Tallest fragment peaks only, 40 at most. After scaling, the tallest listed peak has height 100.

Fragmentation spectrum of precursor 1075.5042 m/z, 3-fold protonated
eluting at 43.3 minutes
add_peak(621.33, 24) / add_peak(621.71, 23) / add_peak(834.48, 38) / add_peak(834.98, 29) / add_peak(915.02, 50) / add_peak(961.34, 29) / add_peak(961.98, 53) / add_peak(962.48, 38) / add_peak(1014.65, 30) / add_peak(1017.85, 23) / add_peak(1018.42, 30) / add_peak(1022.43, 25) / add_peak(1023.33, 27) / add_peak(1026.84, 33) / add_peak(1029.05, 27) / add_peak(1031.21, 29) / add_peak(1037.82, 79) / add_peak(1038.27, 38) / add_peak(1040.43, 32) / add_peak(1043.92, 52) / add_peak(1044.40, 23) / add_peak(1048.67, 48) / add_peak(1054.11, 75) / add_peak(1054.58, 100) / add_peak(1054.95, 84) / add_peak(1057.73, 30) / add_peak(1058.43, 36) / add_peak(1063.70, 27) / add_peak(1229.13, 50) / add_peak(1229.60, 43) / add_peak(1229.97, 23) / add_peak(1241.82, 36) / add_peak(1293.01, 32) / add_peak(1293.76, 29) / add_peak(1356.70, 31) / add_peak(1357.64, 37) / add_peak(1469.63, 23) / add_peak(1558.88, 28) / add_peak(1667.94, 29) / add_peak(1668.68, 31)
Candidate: TYM(ox)EVKGTGTANQC(cam)PTIDGGSETFSFKPGK
Estimated probability: 60%
Alternative assignments: none
Assigned peaks: 1229.13 (y24^2+) | 834.48 (y16^2+) | 1241.82 (y12) | 1293.01 (y25^2+) | 1040.43 (y9) | 1356.70 (y13) | 1667.94 (y16) | 1022.43 (y9-H2O) | 621.33 (y12^2+) | 1469.63 (y14)

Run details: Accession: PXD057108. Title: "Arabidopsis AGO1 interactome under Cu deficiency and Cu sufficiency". The biological material was derived from Arabidopsis thaliana. Conditions of this sample: strain: Col-0; material: seedlings; time: 12 days growth; extract: Strep-Tactin affinity purification of TST-AGO1 complexes. Proteins were subjected to digestion with trypsin. Mass spectrometer: Orbitrap Fusion. Fragmentation method: CID. Expect fragment mass errors of up to 0.5 m/z.